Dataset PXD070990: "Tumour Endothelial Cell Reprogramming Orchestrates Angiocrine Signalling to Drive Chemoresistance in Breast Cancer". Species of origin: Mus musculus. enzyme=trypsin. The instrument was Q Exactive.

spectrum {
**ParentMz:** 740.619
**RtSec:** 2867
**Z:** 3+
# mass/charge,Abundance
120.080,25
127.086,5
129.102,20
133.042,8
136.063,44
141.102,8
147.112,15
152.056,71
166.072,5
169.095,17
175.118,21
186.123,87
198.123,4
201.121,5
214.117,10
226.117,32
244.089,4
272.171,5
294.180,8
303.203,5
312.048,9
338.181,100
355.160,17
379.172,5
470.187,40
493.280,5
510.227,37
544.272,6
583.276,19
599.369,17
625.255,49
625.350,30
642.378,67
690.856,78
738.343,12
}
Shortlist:
1. NVPQEDIC(cam)EDS(ph)DIDGDYR | fairly confident, 90%
PTMs: carbamidomethylation on C8 and phosphorylation on S11
Chemical formula: C86H131N24O41PS
Share of listed intensity explained: 43%
Cleavages seen: 6 of 17
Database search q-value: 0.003
Taxon: Mus musculus
Precursor neutral mass: 2218.835 Da
Residues whose order the peaks leave open: N1-V2, P3-D12, G15-D16
Peak labels: y2 (338.181), a2 (186.123), y5 (625.255), internal-PQED (470.187), y4 (510.227), y1 (175.118), internal-PQE (355.160), y6 (738.343), b2 (214.117), imm. C(cam) (133.042)